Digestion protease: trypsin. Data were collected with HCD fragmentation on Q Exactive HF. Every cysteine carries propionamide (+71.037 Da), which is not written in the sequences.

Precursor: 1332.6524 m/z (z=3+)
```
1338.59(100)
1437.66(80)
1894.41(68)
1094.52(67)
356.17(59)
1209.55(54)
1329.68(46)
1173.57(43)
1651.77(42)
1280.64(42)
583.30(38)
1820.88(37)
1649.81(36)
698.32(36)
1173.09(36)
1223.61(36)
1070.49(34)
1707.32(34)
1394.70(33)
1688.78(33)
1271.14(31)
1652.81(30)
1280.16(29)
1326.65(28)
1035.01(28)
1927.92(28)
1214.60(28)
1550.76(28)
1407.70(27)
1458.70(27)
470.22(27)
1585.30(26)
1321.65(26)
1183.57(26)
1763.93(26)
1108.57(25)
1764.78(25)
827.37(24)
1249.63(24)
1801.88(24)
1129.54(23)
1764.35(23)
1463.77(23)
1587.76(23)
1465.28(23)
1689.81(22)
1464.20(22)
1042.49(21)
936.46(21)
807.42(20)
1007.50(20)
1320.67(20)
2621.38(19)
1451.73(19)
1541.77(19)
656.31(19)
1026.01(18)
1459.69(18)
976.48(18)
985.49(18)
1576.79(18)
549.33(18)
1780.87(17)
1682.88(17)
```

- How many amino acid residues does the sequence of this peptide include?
  The peptide has 36 residues.

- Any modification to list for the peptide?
  No reportable modification.

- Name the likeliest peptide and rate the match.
  AHFNLDESGVLSLDRVESVFETLVEDSAEEESTLTK (0.99)

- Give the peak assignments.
  549.33 [y5] | 807.42 [y7] | 936.46 [y8] | 1007.50 [y9] | 1094.52 [y10] | 1209.55 [y11] | 1338.59 [y12] | 1437.66 [y13] | 1550.76 [y14] | 1651.77 [y15] | 1780.87 [y16] | 1927.92 [y17] | 1249.63 [y22++] | 1541.77 [y28++] | 1585.30 [y29++] | 1649.81 [y30++] | 1707.32 [y31++] | 1820.88 [y33++] | 1894.41 [y34++] | 356.17 [b3] | 470.22 [b4] | 583.30 [b5] | 698.32 [b6] | 827.37 [b7] | 1070.49 [b10] | 1183.57 [b11] | 985.49 [b18++] | 1035.01 [b19++] | 1108.57 [b20++] | 1173.09 [b21++] | 1223.61 [b22++] | 1280.16 [b23++] | 1329.68 [b24++] | 1451.73 [b26++] | 1576.79 [y29-NH3++] | 976.48 [b18-H2O++] | 1026.01 [b19-H2O++] | 1214.60 [b22-H2O++] | 1271.14 [b23-H2O++] | 1320.67 [b24-H2O++] | 1326.65 [parent-H2O+++]

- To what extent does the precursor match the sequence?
  Taking 1332.6463 as the calculated m/z, the error equals +4.6 ppm.

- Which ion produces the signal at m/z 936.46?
  Peak at m/z 936.46, assigned y8: the last 8 residues (EEESTLTK), charge 1+.

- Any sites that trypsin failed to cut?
  The missed-cleavage count is 1, with no cut after R15.

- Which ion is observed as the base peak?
  You are looking at y12 at m/z 1338.59, which corresponds to the last 12 residues (EDSAEEESTLTK), charge 1+.